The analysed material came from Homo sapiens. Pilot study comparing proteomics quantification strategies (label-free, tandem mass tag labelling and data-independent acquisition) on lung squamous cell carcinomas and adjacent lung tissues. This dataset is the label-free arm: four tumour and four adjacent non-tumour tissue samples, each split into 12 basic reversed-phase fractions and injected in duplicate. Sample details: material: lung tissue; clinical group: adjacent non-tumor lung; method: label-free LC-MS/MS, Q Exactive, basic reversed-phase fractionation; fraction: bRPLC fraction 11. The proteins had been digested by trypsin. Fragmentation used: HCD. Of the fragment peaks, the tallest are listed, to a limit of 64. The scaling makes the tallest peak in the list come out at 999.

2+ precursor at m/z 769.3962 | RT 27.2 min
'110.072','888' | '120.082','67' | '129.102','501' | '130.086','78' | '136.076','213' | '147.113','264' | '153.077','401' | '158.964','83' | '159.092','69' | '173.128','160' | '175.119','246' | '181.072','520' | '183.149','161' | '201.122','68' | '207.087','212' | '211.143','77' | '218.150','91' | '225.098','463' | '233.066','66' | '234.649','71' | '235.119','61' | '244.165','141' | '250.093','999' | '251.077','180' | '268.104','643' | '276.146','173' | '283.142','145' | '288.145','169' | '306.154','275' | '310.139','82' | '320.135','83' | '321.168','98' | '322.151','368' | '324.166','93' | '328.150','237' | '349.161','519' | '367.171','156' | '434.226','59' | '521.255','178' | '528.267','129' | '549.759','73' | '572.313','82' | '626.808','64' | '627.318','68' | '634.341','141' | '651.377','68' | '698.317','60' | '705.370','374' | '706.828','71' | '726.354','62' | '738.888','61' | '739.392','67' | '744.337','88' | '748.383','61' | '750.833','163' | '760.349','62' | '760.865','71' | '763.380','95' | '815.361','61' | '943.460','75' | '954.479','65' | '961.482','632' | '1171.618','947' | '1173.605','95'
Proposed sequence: [+43.0058]-HSVPLPTELSSEAK (99%)
Monoisotopic mass: 1536.7784 Da
Bonds covered: 10 of 13
Protein: MICOS complex subunit MIC27 (APOOL, Q6UXV4)
Position in protein: 219-232
Residues whose order the peaks leave open: P4-L5, P6-T7, S11-E12
What each peak is: 110.072 -> imm. H | 129.102 -> y1-H2O | 130.086 -> y1-NH3 | 147.113 -> y1 | 153.077 -> a1 | 181.072 -> b1 | 183.149 -> PL-CO internal | 201.122 -> y2-NH3 | 211.143 -> PL internal | 218.150 -> y2 | 250.093 -> b2-H2O | 268.104 -> b2 | 310.139 -> PTE-H2O internal | 328.150 -> PTE internal | 349.161 -> b3-H2O | 367.171 -> b3 | 434.226 -> y4 | 521.255 -> y5 | 528.267 -> PTELS internal | 634.341 -> y6 | 763.380 -> y7 | 961.482 -> y9 | 1171.618 -> y11